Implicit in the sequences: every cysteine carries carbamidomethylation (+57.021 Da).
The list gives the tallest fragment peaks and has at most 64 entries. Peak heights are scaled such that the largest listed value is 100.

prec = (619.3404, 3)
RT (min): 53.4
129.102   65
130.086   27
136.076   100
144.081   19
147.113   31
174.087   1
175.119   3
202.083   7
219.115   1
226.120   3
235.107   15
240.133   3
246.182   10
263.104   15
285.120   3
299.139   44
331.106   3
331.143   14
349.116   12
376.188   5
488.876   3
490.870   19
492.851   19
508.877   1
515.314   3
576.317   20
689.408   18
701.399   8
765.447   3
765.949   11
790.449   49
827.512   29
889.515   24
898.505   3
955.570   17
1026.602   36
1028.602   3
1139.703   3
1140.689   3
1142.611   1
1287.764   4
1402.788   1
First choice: YYKDFLAQGVRPSALK [confident]
Mods: none
Calculated mass: 1854.9992 Da
Backbone bonds with an ion: 8 of 15
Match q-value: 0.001
Neutral mass: 1854.999 Da
Stretches of unproven order: D4-F5, G9-R11, P12-L15
Explained peaks:
147.113,y1
515.314,y5
827.512,y8
955.570,y9
1026.602,y10
1139.703,y11
701.399,y13^2+
765.447,y14^2+
129.102,y1-H2O
130.086,y1-NH3
219.115,b3-H2O^2+
299.139,a2
235.107,DF-CO internal
263.104,DF internal
376.188,DFL internal
136.076,immonium Y

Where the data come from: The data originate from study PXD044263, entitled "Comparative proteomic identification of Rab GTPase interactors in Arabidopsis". Organism of origin: Arabidopsis thaliana. The sample: strain: Col-0; material: roots; treatment: naphthyl acetic acid; dose: 5 µM; time: 3 days after treatment (17 days growth); medium: 0.3x Murashige and Skoog, 1% sucrose, liquid; extract: anti-GFP co-immunoprecipitation of crosslinked microsomes. The digest was prepared with trypsin. Data acquired on Q Exactive.